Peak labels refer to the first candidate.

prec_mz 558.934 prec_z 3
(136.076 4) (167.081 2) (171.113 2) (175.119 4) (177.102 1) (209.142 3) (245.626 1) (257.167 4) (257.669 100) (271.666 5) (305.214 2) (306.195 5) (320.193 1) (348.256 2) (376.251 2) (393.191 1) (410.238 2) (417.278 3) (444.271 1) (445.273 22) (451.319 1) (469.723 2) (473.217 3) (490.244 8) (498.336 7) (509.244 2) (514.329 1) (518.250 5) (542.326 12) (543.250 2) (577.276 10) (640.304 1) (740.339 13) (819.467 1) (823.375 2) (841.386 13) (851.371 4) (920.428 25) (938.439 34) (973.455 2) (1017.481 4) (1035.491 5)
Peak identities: 938.439 = y8 | 920.428 = y8-H2O | 445.273 = b2-H3PO4 | 740.339 = y6 | 841.386 = y7 | 542.326 = b3-H3PO4 | 577.276 = y5 | 490.244 = y4 | 1035.491 = y9 | 518.250 = y9^2 | 136.076 = immonium Y | 1017.481 = y9-H2O | 175.119 = y1 | 473.217 = y4-NH3 | 543.250 = b2 | 376.251 = b1 | 348.256 = a1 | 509.244 = y9-H2O^2 | 305.214 = intact tag | 469.723 = y8^2 | 823.375 = y7-H2O | 245.626 = y4^2 | 640.304 = b3 | 393.191 = y3
Sequence: (tmtpro)-AS(ph)PPPTYSPSMR (secure)
Intensity explained: 55% | Backbone bonds with an ion: 10 of 11 | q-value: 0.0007

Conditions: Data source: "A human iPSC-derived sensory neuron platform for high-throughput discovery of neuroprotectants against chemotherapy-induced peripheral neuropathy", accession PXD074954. This sample is of Homo sapiens origin. Recorded for this sample: run type: fraction series; extract: Fe-NTA phosphopeptide enrichment; fraction: 11. Proteolysis was carried out with trypsin. The measurements used Orbitrap Ascend as the mass spectrometer and HCD for fragmentation.